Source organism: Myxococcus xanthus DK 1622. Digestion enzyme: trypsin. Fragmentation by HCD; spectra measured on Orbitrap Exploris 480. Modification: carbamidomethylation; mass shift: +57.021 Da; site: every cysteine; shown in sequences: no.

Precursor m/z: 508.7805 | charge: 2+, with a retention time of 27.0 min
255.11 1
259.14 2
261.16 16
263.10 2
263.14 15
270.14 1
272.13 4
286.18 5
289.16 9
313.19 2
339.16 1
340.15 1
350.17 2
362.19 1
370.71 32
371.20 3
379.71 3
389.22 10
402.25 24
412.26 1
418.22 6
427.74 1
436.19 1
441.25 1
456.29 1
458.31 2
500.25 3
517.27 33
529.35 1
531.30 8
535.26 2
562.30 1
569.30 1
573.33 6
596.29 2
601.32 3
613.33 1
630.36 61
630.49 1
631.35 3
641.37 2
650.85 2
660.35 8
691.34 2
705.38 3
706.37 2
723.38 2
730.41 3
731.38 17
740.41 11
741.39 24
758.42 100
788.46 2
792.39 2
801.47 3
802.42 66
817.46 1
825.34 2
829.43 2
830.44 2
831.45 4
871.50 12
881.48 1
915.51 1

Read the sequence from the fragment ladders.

In neutral form, the 2+ precursor at m/z 508.7805 has a mass of 1015.546 Da.

y-ion series, C-terminus onward, starting at 19.018 (water plus a proton):
y? 418.22: +399.20 = an open gap
y? 531.30: +113.08 = L/I
y? 660.35: +129.05 = E
y? 731.38: +71.03 = A
y? 802.42: +71.04 = A
y? 915.51: +113.09 = L/I
Last y ion to MH+: 101.04 = T

Together the steps give TLAAEL[399.20], with each open stretch written as its mass. I and L are not distinguished.

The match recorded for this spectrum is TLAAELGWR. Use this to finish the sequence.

GWR weighs 399.202, for the gap of 399.20.
Total: 1015.545 Da calculated, 1015.546 Da from the precursor.

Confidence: 99%
Peak annotations: 286.18 b3, 418.22 y3, 531.30 y4, 660.35 y5, 731.38 y6, 802.42 y7, 915.51 y8